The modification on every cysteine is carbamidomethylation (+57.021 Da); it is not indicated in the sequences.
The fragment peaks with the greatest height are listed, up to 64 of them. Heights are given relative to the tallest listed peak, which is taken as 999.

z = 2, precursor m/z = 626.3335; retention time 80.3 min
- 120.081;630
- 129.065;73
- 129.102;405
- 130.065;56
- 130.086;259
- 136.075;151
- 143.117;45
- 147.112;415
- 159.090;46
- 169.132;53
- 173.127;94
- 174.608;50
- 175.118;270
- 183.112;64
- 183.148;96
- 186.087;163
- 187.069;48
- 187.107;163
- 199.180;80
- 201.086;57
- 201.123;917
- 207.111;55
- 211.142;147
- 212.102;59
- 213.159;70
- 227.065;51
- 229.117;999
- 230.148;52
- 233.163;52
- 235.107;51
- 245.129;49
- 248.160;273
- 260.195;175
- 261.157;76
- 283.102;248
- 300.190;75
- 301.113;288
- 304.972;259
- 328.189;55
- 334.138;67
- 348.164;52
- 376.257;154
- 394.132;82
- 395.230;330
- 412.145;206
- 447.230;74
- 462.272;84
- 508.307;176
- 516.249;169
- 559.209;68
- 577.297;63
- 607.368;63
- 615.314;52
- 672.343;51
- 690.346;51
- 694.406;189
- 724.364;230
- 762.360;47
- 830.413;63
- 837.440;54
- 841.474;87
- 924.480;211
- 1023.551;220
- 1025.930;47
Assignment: VEVSIFDAMLK - 99%
Mods: none
Formula: C57H94N12O17S
Share of listed intensity explained: 52%
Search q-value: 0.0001
Order taken from the database: V1-E2, A8-M9
Fragment matches: 147.112 [y1], 260.195 [y2], 462.272 [y4], 577.297 [y5], 724.364 [y6], 837.440 [y7], 924.480 [y8], 1023.551 [y9], 229.117 [b2], 328.189 [b3], 129.102 [y1-H2O], 130.086 [y1-NH3], 201.123 [a2], 300.190 [a3], 187.069 [internal DA], 187.107 [internal VS], 233.163 [internal IF-CO], 245.129 [internal ML], 261.157 [internal IF], 334.138 [internal FDA], 120.081 [immonium F]

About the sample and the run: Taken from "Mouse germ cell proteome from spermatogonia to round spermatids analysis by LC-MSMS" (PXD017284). Derived from Mus musculus. Peptides were generated by digestion with trypsin. Fragment spectra were generated by HCD and measured on Q Exactive HF.